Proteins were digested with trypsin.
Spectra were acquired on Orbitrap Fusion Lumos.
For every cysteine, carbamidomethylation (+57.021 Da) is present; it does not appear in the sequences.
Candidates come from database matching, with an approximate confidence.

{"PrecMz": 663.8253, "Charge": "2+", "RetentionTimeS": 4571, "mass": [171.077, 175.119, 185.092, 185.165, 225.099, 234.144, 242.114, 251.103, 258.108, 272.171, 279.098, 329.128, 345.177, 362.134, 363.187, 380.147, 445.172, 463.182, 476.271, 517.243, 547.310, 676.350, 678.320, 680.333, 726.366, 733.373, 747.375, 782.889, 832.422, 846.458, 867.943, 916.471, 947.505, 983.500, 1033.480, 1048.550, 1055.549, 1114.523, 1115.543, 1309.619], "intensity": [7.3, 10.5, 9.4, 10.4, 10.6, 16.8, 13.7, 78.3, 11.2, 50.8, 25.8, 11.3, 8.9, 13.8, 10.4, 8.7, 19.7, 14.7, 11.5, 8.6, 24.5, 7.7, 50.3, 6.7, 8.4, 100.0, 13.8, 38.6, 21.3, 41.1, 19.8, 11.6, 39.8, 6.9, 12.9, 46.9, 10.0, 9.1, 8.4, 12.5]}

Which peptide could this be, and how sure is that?
DYTTLGEALESK (99%)

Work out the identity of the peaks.
733.373 [y7]; 251.103 [a2]; 1048.550 [y10]; 846.458 [y8]; 947.505 [y9]; 279.098 [b2]; 547.310 [y5]; 234.144 [y2]; 463.182 [b4-H2O]; 362.134 [b3-H2O]; 476.271 [y4]; 258.108 [int. GEA]; 363.187 [y3]; 345.177 [y3-H2O]; 380.147 [b3]; 676.350 [y6]